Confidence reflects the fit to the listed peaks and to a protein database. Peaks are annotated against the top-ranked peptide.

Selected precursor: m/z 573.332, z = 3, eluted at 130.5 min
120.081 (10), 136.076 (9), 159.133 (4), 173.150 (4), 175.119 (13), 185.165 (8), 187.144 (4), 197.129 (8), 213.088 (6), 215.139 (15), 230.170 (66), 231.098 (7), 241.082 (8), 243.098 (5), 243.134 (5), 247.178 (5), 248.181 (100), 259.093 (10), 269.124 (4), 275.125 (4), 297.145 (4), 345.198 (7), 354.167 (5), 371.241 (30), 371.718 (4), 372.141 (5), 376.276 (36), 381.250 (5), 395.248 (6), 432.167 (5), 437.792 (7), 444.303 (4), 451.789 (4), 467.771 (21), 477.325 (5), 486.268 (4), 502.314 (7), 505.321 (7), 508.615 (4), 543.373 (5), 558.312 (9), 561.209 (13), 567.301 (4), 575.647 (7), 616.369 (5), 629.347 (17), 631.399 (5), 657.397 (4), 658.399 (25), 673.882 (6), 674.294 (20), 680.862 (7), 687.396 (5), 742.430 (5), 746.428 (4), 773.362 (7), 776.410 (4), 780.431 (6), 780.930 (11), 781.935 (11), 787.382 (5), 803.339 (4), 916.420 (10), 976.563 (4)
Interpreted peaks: 230.170 is cleaved tag | 345.198 is b1+ | 376.276 is y1+ | 558.312 is b4+ | 616.369 is y10++ | 629.347 is b5+ | 687.396 is y12++ | 742.430 is b6+ | 976.563 is y7+
Possible peptides:
1. [TMT6plex]-DAAAALAAMNGRK[TMT6plex]: 90%
Mods: a TMT 6/10/11-plex tag on the N-terminus and a TMT 6/10/11-plex tag on K13
Intensity explained: 23%
Cleavages seen: 6 of 12
From protein: Nucleolysin TIAR (TIAL1, Q01085)
Position in protein: 60-72
Organism: Homo sapiens
Residues whose order the peaks leave open: A7-R12

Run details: Origin (species): Homo sapiens. Sample details: material: lung tissue; clinical group: never-smoker lung adenocarcinoma without EGFR or ALK alteration; extract: tryptic peptides, high-pH reversed-phase fraction, global proteome; fraction: 17. The peptides come from proteins digested with trypsin. MS instrument: Q Exactive | fragmentation: HCD.